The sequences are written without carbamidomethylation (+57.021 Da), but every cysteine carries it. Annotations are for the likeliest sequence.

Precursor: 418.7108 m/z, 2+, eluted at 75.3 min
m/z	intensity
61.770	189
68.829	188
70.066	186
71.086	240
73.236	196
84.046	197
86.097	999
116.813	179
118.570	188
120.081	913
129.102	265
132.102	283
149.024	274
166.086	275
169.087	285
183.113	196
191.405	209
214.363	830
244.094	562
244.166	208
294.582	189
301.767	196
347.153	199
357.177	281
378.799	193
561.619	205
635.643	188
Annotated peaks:
| m/z | ion |
|---|---|
| 132.102 | y1 +L |
| 244.094 | b2 +NE |
| 357.177 | b3 +L |
| 84.046 | imm. E-H2O |
| 86.097 | imm. L/I |
| 120.081 | imm. F |
Proposed sequence: NELFSNL, probability 0.80
Observed mass: 835.407 Da

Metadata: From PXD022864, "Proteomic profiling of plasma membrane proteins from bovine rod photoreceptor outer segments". Species listed for the study: Bos taurus and Mus musculus. Conditions of this sample: material: retina serial section; section number: 6. Proteolysis was carried out with trypsin. Mass spectrometer Q Exactive HF, fragmentation HCD.